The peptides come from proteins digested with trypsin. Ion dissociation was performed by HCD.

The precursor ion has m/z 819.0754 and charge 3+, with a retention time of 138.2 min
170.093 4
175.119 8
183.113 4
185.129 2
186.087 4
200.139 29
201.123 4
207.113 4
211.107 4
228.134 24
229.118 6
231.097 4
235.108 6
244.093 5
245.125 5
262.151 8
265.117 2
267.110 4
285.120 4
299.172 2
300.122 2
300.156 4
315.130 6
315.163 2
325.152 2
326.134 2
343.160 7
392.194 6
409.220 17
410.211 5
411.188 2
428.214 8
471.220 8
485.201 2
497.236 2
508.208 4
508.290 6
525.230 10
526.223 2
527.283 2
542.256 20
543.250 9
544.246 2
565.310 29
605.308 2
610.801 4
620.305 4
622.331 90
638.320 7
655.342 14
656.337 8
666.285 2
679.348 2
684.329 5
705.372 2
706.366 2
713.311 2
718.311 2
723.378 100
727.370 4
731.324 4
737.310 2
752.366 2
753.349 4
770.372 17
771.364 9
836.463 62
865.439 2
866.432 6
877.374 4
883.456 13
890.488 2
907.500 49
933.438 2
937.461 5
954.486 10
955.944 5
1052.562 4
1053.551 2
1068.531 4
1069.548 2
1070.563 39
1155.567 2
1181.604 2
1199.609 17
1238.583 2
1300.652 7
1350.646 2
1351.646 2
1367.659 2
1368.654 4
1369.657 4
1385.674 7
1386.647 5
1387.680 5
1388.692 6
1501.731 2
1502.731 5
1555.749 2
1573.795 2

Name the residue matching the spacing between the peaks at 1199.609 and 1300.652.
A difference of 101.043 is observed; it matches threonine (T), residue mass 101.048.

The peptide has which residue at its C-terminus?
R = arginine.

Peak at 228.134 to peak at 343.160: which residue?
Observed 115.026, residue mass 115.027, matched to aspartate (D).

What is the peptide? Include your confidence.
- NLDQALDIANSTEYALTGGVFSR (99%)

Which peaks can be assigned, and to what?
ion	m/z
y7+	723.378
y6+	622.331
y8+	836.463
y9+	907.500
y10+	1070.563
a2+	200.139
y5+	565.310
b2+	228.134
b5+	542.256
y3+	409.220
y11+	1199.609
b7+	770.372
b6+	655.342
b8+	883.456
b5-NH3+	525.230
b9+	954.486
int(LDQA)	428.214
y1+	175.119
b4+	471.220
y2+	262.151
b3+	343.160
y12+	1300.652
b6-NH3+	638.320
int(DQA)	315.130
b8-NH3+	866.432
y4+	508.290
y3-NH3+	392.194
int(YA)	235.108
int(LD)	229.118
y13+ M+1	1388.692
int(DQ)	244.093
b9-NH3+	937.461
y13+	1387.680
y2-NH3+	245.125
int(LD-CO)	201.123
int(YA-CO)	207.113
b7-NH3+	753.349
int(ALD)	300.156
b2-NH3+	211.107
y10-H2O+	1052.562
int(AN)	186.087
b10+	1068.531
int(TE)	231.097
y11-H2O+	1181.604
y14+	1501.731
a3+	315.163
b8-H2O+	865.439
b3-NH3+	326.134
int(AL)	185.129
y7-H2O+	705.372
y6-NH3+	605.308
int(IAN)	299.172
b3-H2O+	325.152
b11+	1155.567
y15-NH3+	1555.749

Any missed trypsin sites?
None were missed.